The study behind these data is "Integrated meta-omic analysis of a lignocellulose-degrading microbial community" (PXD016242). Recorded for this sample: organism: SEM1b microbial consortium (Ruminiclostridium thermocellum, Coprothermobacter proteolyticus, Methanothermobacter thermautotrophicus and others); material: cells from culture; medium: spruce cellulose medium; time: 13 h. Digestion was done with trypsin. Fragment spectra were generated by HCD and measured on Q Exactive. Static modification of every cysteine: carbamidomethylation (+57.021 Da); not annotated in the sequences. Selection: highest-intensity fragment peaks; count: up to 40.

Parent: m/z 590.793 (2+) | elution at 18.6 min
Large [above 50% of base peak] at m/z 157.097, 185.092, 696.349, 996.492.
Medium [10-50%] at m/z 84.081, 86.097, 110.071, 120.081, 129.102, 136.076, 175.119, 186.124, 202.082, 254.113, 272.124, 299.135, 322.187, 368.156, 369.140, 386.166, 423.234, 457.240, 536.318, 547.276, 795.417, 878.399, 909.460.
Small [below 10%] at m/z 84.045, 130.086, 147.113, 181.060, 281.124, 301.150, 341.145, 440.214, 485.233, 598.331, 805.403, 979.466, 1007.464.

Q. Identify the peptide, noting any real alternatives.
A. SPSNVCLTFR
Est. probability: 0.99

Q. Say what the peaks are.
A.
| m/z | ion |
|---|---|
| 175.119 | y1 |
| 322.187 | y2 |
| 423.234 | y3 |
| 536.318 | y4 |
| 696.349 | y5 |
| 795.417 | y6 |
| 909.460 | y7 |
| 996.492 | y8 |
| 547.276 | y9(2+) |
| 185.092 | b2 |
| 272.124 | b3 |
| 386.166 | b4 |
| 485.233 | b5 |
| 979.466 | y8-NH3 |
| 254.113 | b3-H2O |
| 368.156 | b4-H2O |
| 369.140 | b4-NH3 |
| 157.097 | a2 |
| 457.240 | a5 |
| 202.082 | int SN |
| 281.124 | int PSN-H2O |
| 299.135 | int PSN |
| 301.150 | int SNV |
| 86.097 | imm L/I |
| 120.081 | imm F |

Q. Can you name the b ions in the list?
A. b2, b3, b4 and b5.

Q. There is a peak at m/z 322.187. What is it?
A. m/z 322.187 is labelled y2, which refers to the last 2 residues (FR), charge 1+.

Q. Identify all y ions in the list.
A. y1, y2, y3, y4, y5, y6, y7, y8 and y9.